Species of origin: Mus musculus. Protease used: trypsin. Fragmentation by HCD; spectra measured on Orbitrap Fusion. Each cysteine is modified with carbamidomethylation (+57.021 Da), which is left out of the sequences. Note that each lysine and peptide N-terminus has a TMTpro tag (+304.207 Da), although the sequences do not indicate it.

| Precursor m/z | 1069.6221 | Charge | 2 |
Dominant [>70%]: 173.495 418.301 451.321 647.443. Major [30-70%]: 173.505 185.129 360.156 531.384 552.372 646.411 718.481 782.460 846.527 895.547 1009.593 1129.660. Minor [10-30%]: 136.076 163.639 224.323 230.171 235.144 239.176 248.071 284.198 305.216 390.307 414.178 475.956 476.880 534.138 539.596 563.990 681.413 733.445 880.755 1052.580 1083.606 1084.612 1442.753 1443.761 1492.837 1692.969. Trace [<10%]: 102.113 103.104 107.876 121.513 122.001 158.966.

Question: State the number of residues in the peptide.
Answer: Number of residues: 14.

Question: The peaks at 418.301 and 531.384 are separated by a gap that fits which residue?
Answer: Observed 113.083, residue mass 113.084, matched to leucine or isoleucine (L/I).

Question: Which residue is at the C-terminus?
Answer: Lysine (K)

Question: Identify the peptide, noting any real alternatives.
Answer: LIN(+0.98)SLYPEGQAPVK
Assignment confidence: near certain, 99%

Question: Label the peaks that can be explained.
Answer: imm(Y) (136.076), cleaved tag (305.216), a1 (390.307), b1 (418.301), y1 (451.321), b2 (531.384), b3 (646.411), y3 (647.443), y4 (718.481), b4 (733.445), b5 (846.527), b6 (1009.593), y8 (1129.660), y11 (1492.837)

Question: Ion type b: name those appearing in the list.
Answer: b1, b2, b3, b4, b5 and b6.